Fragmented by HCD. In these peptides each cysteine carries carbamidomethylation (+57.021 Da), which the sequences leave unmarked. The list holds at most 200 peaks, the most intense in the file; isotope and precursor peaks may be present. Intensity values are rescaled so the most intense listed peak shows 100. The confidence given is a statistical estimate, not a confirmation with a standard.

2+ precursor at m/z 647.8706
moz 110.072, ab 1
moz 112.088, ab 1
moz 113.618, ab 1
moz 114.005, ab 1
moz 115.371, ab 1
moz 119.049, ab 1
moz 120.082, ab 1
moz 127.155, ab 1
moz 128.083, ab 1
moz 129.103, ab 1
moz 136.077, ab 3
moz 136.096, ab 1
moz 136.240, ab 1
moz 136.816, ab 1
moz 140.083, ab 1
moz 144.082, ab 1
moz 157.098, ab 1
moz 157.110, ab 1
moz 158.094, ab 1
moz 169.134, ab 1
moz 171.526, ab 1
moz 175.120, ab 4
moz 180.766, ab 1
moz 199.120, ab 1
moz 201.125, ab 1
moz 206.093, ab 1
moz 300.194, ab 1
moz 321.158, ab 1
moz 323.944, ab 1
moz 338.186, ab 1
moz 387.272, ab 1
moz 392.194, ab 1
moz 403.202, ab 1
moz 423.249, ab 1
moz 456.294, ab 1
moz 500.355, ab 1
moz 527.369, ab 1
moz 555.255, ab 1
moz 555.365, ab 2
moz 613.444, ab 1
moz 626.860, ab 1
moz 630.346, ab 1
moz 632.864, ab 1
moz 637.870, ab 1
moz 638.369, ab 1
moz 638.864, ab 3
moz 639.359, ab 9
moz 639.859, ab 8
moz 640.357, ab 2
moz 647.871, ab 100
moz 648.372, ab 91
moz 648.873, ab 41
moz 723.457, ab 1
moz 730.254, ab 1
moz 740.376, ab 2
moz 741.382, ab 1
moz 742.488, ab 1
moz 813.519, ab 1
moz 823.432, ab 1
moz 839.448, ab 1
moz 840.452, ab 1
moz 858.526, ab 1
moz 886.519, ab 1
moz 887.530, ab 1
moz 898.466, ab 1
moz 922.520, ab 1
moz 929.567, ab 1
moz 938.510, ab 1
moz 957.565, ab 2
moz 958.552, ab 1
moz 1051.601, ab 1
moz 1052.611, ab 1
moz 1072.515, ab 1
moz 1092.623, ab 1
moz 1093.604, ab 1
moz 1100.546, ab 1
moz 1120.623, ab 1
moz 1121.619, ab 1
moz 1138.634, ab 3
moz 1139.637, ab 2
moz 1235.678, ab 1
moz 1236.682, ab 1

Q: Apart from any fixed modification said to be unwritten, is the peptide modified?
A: No, none to report.

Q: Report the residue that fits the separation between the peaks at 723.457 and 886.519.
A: The distance between the peaks is 163.062, which fits the residue mass of tyrosine (Y), 163.063.

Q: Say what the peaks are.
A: 175.12 y1, 338.19 y2, 740.38 y6, 839.45 y7, 938.51 y8, 1051.60 y9, 1138.63 y10, 456.29 b4, 555.37 b5, 723.46 b7, 886.52 b8, 957.57 b9, 1120.62 b10, 157.11 y1-18, 158.09 y1-17, 321.16 y2-17, 392.19 y3-17, 555.26 y4-17, 527.37 a5, 858.53 a8, 929.57 a9, 1092.62 a10, 638.86 parent-18(2+), 639.36 parent-17(2+), 647.87 parent(2+), 201.13 internal-SL, 300.19 internal-SLV, 403.20 internal-PAYA, 112.09 imm. R-17, 136.08 imm. Y, 639.86 parent-17(2+)+i, 640.36 parent-17(2+)+2i, 648.37 parent(2+)+i, 648.87 parent(2+)+2i, 741.38 y6+i, 840.45 y7+i, 887.53 b8+i, 1052.61 y9+i, 1121.62 b10+i, 1139.64 y10+i

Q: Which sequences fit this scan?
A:
1. RSLVVPAYAYR | very strong, 99%

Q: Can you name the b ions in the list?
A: b4, b5, b7, b8, b9 and b10.

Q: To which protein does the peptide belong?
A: Sialidase-2 (NEU2, Q9Y3R4), residues 172 to 182.

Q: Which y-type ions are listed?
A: y1, y2, y6, y7, y8, y9 and y10.

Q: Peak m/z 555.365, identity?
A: The peak at m/z 555.365 belongs to b5, i.e. the first 5 residues (RSLVV), charge 1+.